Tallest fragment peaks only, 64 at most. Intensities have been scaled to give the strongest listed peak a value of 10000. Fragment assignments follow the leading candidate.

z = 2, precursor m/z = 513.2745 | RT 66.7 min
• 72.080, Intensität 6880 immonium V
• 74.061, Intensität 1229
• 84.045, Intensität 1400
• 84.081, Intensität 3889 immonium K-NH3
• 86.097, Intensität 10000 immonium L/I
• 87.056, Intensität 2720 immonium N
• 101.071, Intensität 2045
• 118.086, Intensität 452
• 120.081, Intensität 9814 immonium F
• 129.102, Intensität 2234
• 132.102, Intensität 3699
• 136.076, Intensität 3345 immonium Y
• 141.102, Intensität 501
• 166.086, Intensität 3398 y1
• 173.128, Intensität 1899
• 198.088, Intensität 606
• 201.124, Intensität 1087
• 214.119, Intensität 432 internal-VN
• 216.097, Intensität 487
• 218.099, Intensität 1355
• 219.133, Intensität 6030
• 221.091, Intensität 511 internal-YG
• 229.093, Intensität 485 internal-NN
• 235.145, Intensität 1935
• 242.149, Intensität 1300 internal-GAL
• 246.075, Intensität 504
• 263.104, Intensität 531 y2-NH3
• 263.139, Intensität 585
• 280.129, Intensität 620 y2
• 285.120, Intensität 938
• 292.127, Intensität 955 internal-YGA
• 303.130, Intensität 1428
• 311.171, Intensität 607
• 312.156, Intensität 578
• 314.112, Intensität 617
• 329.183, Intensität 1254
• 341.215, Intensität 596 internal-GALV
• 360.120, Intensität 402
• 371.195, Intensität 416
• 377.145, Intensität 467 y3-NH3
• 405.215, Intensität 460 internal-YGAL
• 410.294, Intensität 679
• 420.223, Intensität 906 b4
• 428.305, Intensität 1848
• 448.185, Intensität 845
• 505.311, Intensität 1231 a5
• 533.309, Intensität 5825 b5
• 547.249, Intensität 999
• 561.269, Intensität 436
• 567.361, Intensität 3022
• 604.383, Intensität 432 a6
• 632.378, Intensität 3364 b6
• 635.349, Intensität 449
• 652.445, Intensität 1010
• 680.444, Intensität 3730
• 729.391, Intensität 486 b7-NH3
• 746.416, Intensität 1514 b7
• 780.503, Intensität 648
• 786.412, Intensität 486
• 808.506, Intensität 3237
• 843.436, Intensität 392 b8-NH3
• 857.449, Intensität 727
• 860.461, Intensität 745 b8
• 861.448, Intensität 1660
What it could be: {"KYGALVNNF": "99%"}
Chemical formula: C48H72N12O13
Error: +0.3 ppm
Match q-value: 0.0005
From protein: 5-cytosine rRNA methyltransferase NSUN4 (NSUN4, Q96CB9)
Location: 72-80
Taxon: Homo sapiens
Neutral mass: 1024.534 Da

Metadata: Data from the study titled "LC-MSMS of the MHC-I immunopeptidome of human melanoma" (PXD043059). Species sampled: Homo sapiens. Sample details: extract: MHC class I immunoprecipitated peptides. Sample preparation did not include digestion with a protease. Acquisition was done on orbitrap.